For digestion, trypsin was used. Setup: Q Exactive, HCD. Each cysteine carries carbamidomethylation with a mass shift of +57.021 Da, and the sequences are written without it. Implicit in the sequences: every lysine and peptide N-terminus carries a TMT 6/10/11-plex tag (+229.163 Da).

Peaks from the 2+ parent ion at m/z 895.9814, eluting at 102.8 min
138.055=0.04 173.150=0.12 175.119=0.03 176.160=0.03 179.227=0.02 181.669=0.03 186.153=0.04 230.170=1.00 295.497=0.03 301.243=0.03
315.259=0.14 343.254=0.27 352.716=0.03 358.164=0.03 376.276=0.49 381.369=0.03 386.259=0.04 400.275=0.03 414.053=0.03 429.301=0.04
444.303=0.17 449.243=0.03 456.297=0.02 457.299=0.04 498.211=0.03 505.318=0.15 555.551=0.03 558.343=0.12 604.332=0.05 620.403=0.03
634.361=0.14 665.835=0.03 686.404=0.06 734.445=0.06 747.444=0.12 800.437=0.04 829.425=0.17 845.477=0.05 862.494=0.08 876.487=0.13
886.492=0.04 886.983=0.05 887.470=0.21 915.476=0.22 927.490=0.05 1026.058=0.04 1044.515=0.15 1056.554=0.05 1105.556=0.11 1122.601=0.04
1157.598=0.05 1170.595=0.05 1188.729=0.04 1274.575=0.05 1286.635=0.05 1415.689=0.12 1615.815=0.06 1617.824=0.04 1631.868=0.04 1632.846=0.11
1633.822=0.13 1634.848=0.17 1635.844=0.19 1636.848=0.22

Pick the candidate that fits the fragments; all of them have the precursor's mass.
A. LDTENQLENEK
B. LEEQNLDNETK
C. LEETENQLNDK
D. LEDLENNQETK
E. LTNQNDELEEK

E - LTNQNDELEEK. Matched b and y ion counts: 5 for A, 3 for B, 3 for C, 3 for D and 15 for E.

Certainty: very strong
Ion assignments: 230.170 is cleaved tag, 376.276 is y1, 343.254 is b1, 915.476 is b6, 887.470 is precursor-NH3 2+, 444.303 is b2, 505.318 is y2, 1044.515 is b7, 315.259 is a1, 634.361 is y3, 876.487 is y5, 558.343 is b3, 747.444 is y4, 1415.689 is b10, 1105.556 is y7, 686.404 is b4, 886.983 is precursor-H2O 2+, 1286.635 is b9, 1157.598 is b8